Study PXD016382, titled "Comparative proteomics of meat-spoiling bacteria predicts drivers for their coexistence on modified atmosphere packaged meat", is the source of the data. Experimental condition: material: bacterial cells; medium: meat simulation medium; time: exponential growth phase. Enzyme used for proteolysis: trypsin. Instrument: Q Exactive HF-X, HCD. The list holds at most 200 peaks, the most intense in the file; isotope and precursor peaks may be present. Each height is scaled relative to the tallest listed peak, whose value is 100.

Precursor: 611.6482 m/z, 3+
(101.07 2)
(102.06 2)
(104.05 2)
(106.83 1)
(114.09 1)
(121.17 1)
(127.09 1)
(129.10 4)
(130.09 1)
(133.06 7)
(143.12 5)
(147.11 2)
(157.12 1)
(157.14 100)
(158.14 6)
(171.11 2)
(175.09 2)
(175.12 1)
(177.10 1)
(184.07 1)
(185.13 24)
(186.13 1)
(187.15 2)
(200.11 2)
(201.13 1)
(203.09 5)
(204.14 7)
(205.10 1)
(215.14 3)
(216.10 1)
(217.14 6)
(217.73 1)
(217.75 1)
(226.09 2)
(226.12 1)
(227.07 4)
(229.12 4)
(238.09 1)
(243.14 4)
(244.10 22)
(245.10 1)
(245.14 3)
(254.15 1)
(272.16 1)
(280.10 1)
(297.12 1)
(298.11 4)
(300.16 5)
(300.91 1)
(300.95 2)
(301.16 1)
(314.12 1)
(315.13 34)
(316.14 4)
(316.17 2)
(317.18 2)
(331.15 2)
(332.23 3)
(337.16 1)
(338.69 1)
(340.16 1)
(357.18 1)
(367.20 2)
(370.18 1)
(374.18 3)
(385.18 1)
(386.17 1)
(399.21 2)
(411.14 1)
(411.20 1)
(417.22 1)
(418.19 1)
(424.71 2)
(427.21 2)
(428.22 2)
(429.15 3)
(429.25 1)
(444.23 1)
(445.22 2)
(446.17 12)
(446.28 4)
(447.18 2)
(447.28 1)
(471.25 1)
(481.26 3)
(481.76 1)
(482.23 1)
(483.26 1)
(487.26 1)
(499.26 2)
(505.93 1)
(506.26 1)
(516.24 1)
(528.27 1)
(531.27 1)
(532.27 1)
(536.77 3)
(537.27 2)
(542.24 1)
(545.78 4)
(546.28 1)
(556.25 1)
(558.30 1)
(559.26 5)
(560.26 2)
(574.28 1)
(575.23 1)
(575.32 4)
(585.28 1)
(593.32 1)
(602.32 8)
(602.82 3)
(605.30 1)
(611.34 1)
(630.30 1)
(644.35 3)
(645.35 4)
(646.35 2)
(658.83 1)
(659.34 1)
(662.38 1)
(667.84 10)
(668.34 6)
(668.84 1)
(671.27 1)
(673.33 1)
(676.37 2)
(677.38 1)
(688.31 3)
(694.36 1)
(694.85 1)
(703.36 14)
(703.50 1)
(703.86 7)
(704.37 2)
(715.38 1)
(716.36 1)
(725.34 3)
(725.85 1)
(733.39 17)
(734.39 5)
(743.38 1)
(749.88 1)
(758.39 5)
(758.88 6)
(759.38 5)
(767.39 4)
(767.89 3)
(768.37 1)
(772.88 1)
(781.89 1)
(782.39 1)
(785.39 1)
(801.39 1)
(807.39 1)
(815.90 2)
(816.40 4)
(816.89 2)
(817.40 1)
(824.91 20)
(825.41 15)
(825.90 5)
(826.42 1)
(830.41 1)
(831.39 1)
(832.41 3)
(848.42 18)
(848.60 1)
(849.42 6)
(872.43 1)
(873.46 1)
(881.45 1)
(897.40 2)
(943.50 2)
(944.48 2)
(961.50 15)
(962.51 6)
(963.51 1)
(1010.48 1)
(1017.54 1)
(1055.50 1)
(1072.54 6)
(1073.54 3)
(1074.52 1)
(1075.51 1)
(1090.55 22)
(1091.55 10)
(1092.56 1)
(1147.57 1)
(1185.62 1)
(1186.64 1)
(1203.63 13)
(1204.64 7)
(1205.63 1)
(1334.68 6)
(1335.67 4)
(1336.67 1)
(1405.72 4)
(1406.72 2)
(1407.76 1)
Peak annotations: 147.11 y1, 204.14 y2, 332.23 y3, 446.28 y4, 575.32 y5, 676.37 y6, 338.69 y6^2, 733.39 y7, 367.20 y7^2, 848.42 y8, 424.71 y8^2, 961.50 y9, 481.26 y9^2, 1090.55 y10, 545.78 y10^2, 1203.63 y11, 602.32 y11^2, 1334.68 y12, 667.84 y12^2, 1405.72 y13, 703.36 y13^2, 767.39 y14^2, 824.91 y15^2, 881.45 y16^2, 185.13 b2, 300.16 b3, 428.22 b4, 499.26 b5, 630.30 b6, 743.38 b7, 872.43 b8, 129.10 y1-18, 130.09 y1-17, 429.25 y4-17, 558.30 y5-17, 659.34 y6-17, 715.38 y7-18, 716.36 y7-17, 830.41 y8-18, 831.39 y8-17, 943.50 y9-18, 944.48 y9-17, 1072.54 y10-18, 536.77 y10-18^2, 1185.62 y11-18, 593.32 y11-18^2, 658.83 y12-18^2, 694.85 y13-17^2, 758.39 y14-18^2, 758.88 y14-17^2, 815.90 y15-18^2, 816.40 y15-17^2, 411.20 b4-17, 482.23 b5-17, 157.14 a2, 272.16 a3, 175.09 internal AM-28, 200.11 internal QA, 201.13 internal ID-28, 203.09 internal AM, 215.14 internal IE-28, 216.10 internal DQ-28, 217.14 internal MI-28, 229.12 internal ID, 243.14 internal IE, 244.10 internal DQ, 245.14 internal MI, 315.13 internal DQA, 316.17 internal AMI, 331.15 internal QAM, 357.18 internal IDQ, 374.18 internal MIE, 444.23 internal QAMI, 445.22 internal AMIE, 446.17 internal DQAM, 471.25 internal IELD, 487.26 internal MIEL, 101.07 Q immonium, 102.06 E immonium, 104.05 M immonium, 158.14 a2+i, 186.13 b2+i, 245.10 internal DQ+i, 301.16 b3+i, 316.14 internal DQA+i, 447.18 internal DQAM+i, 447.28 y4+i, 481.76 y9^2+i, 537.27 y10-18^2+i, 546.28 y10^2+i, 602.82 y11^2+i, 668.34 y12^2+i, 677.38 y6+i, 703.86 y13^2+i, 704.37 y13^2+2i, 734.39 y7+i, 759.38 y14-17^2+i, 767.89 y14^2+i, 816.89 y15-17^2+i, 817.40 y15-17^2+2i, 825.41 y15^2+i, 825.90 y15^2+2i, 849.42 y8+i, 962.51 y9+i, 963.51 y9+2i, 1073.54 y10-18+i, 1091.55 y10+i, 1092.56 y10+2i, 1204.64 y11+i, 1205.63 y11+2i, 1406.72 y13+i
Peptide: AIDQAMIELDGTENKGK
Confidence in the match: near certain
Other contenders: -
PTMs: none
Calculated mass: 1831.8986 Da
Precursor error: +13.2 ppm
Explained intensity: 82%
Bond coverage: 16 of 16
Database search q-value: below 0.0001